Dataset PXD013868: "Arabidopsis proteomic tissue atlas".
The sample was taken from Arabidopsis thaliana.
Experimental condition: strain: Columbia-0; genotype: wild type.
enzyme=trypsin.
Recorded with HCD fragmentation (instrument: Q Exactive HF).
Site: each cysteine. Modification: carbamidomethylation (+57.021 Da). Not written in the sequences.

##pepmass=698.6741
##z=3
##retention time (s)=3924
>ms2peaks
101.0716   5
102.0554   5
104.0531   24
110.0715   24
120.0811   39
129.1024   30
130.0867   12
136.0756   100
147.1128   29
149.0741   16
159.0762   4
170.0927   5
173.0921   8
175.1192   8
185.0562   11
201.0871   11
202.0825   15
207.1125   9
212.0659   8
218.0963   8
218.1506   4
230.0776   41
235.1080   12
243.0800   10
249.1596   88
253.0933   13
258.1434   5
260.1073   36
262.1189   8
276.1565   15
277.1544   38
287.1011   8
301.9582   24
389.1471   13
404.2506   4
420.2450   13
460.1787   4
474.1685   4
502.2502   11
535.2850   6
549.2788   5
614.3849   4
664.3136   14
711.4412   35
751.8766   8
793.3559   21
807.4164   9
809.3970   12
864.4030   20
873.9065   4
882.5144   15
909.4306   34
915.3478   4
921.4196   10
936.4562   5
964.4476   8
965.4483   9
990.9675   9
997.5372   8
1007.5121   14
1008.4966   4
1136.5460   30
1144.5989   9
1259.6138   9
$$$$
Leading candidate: LYAEDGSVDFN(deam)GNPPLKEK
Certainty: 0.98
Modifications: deamidation on N11; Molecular formula: C93H140N22O33; Calculated mass: 2092.9953 Da; Bonds covered: 14 of 18; Source protein: Protein NRT1/ PTR FAMILY 8.3 (NPF8.3, P46032); Species: Arabidopsis thaliana; Neutral mass: 2093.000 Da; Residues whose order the peaks leave open: G6-V8, G12-N13, P15-L16
Labelled peaks: Imm-E (102.0554), Imm-F (120.0811), y1-H2O (129.1024), y1-NH3 (130.0867), Imm-Y (136.0756), y1 (147.1128), int AE-CO (173.0921), int AE (201.0871), int YA-CO (207.1125), int YA (235.1080), a2 (249.1596), y2-H2O (258.1434), y2 (276.1565), b2 (277.1544), int N(deam)GN (287.1011), y3 (404.2506), y5 (614.3849), y6 (711.4412), y14++ (751.8766), y15++ (809.3970), y16++ (873.9065), y8 (882.5144), y17++ (909.4306), b18-H2O++ (965.4483), y18++ (990.9675), y9 (997.5372), y10 (1144.5989), y11 (1259.6138)